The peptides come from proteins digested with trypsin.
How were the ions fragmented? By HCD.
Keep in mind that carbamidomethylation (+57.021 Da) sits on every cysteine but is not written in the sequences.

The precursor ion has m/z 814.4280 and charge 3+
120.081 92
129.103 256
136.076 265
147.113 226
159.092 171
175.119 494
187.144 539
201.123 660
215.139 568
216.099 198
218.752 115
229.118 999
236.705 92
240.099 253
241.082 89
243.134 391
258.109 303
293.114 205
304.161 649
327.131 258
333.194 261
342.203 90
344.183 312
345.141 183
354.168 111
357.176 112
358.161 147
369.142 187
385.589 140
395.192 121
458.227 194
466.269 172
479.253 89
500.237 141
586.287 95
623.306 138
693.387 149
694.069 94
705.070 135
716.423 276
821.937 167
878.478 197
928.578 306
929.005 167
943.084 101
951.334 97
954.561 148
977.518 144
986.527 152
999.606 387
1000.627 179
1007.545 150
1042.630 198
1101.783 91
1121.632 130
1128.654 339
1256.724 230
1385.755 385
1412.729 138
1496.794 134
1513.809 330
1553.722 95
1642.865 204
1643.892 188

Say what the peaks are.
y1 +K 147.113 | y2 +W 333.194 | y5 +NRL 716.423 | y7 +LV 928.578 | y8 +A 999.606 | y9 +E 1128.654 | y10 +Q 1256.724 | y11 +E 1385.755 | y11^2 693.387 | y12 +Q 1513.809 | y13 +E 1642.865 | y13^2 821.937 | y14^2 +L 878.478 | y15^2 +T 929.005 | b2 +ID 229.118 | b3 +L 342.203 | y1-18 129.103 | y12-17 1496.794 | y16-17^2 977.518 | a2 201.123 | internal-ENT-18 327.131 | internal-TLE 344.183 | internal-ENT 345.141 | internal-LEN 357.176 | internal-DLE 358.161 | internal-LENT 458.227 | internal-LEQE 500.237 | imm(W) 159.092

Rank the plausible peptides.
IDLENTLEQEQEALVNRLWK
How sure: 0.99

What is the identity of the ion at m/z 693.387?
What appears at m/z 693.387 is y11^2, namely the last 11 residues (EQEALVNRLWK), charge 2+.

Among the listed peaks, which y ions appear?
y1, y2, y5, y7, y8, y9, y10, y11, y12, y13, y14 and y15.